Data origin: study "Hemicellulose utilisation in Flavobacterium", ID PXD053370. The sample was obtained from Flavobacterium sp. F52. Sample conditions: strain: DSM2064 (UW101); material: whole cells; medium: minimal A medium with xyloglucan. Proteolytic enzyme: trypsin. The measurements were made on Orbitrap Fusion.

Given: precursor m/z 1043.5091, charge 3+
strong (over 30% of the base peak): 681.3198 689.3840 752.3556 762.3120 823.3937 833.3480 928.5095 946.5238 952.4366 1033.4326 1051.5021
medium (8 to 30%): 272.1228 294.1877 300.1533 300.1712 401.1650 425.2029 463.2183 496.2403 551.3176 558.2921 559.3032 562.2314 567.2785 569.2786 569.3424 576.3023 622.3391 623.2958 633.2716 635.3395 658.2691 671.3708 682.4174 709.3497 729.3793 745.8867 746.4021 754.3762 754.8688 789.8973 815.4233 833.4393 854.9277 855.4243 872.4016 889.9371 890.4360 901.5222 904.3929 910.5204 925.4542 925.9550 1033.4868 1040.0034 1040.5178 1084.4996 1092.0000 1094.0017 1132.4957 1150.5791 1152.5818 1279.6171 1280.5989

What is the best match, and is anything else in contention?
YTPTLLGSIPFMGEAEAAEVVEAANAAYDK
Chance of being right: 0.99

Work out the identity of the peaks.
272.12 -> internal AEA | 300.15 -> internal TPT | 401.17 -> internal EAEA | 425.20 -> y3 | 463.22 -> b4 | 496.24 -> y4 | 558.29 -> b5-H2O | 562.23 -> internal PFMGE | 567.28 -> y5 | 576.30 -> b5 | 633.27 -> internal PFMGEA | 671.37 -> b6-H2O | 681.32 -> y6 | 689.38 -> b6 | 746.40 -> b7 | 752.36 -> y7 | 815.42 -> b8-H2O | 823.39 -> y8 | 833.44 -> b8 | 928.51 -> b9-H2O | 946.52 -> b9 | 952.44 -> y9 | 1033.49 -> y10-H2O | 1051.50 -> y10 | 1092.00 -> y21++ | 1150.58 -> y11 | 1279.62 -> y12

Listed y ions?
y3, y4, y5, y6, y7, y8, y9, y10, y11, y12 and y21.

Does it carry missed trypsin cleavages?
None.